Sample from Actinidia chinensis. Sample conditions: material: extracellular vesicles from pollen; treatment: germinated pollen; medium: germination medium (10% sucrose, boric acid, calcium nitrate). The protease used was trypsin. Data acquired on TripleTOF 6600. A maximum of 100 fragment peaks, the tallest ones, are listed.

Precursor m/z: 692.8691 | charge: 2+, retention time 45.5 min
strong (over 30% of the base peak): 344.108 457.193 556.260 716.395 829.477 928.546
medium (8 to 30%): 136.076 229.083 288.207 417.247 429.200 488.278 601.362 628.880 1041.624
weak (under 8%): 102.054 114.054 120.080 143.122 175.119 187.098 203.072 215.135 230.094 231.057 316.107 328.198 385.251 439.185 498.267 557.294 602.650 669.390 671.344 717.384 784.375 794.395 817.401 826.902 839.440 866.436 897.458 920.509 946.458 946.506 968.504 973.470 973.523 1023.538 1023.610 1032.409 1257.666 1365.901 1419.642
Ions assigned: {"imm E": 102.054, "b1": 114.054, "y1": 175.119, "b2": 229.083, "y2": 288.207, "b3": 344.108, "y3": 417.247, "a4": 429.200, "b4-H2O": 439.185, "b4": 457.193, "y4": 488.278, "b5": 556.260, "y5": 601.362, "y6": 716.395, "b7": 784.375, "y7": 829.477, "b8": 897.458, "y8": 928.546, "b9": 968.504, "y9-H2O": 1023.610, "y9": 1041.624}
Matches:
1. (ac)-ADDLVLDLAELR, 99%
PTMs: acetylation on the N-terminus
Calculated monoisotopic mass: 1383.7246 Da
Matched intensity: 81%
Protein: Calcyclin-binding protein (CEY00_Acc20764, A0A2R6QAG7)
Location: 2-13
Organism: Actinidia chinensis
Neutral mass: 1383.724 Da
Order taken from the database: none